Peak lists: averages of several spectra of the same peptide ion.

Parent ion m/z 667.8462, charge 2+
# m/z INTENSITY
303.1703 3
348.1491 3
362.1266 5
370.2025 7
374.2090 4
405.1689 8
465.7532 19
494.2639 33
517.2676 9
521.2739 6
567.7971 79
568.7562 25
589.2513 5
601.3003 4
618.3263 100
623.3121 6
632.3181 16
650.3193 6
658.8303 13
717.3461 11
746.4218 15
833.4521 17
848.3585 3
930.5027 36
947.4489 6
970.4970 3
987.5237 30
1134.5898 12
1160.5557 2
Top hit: AEFGPSKPFAGAR [0.99]
Molecular formula: C61H91N17O17
Explained intensity: 89%
Bond coverage: 11 of 12
Order not shown by the fragments: G11-A12
Peak annotations: 618.3263 y6, 567.7971 y11^2, 930.5027 y9, 494.2639 y10^2, 987.5237 y10, 465.7532 y9^2, 833.4521 y8, 632.3181 y12^2, 746.4218 y7, 658.8303 precursor-18^2, 1134.5898 y11, 717.3461 b7, 405.1689 b4, 370.2025 int GPSK, 521.2739 y5, 623.3121 y12-18^2, 589.2513 b6, 601.3003 y6-17, 374.2090 y4, 970.4970 y10-17, 348.1491 b3, 303.1703 y3, 1160.5557 b12

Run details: The biological source of the sample is Zea mays. Frag. method: CID.